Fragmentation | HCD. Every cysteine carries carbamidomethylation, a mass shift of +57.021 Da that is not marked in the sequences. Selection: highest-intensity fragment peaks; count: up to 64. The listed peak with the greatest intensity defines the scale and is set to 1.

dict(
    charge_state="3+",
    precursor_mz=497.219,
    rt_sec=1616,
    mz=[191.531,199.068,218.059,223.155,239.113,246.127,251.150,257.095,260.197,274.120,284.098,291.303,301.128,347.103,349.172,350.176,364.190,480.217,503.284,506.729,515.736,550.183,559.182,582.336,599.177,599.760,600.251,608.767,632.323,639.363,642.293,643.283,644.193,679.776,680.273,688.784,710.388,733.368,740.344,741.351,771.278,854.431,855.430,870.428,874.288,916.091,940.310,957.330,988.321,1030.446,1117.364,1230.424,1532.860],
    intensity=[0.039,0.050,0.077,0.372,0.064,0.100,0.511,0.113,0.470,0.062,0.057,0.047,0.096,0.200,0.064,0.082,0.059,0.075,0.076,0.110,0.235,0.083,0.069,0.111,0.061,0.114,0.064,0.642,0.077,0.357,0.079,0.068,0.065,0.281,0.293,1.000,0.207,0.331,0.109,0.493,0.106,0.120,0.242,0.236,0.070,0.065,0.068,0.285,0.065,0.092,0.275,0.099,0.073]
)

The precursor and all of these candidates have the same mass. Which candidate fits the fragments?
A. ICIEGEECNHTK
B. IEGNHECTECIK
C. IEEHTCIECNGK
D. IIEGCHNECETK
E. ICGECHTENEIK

It is E, ICGECHTENEIK.

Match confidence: 99%
Peak labels:
ion	m/z
y11^2+	688.784
y10^2+	608.767
y2	260.197
y6	733.368
y11-17^2+	680.273
y11-18^2+	679.776
y7	870.428
y8^2+	515.736
internal CGE	347.103
y10-18^2+	599.760
y8-18^2+	506.729
a2	246.127
y8	1030.446
internal CG	218.059
y5	632.323
y4	503.284
internal HT	239.113
y10-17^2+	600.251
b2	274.120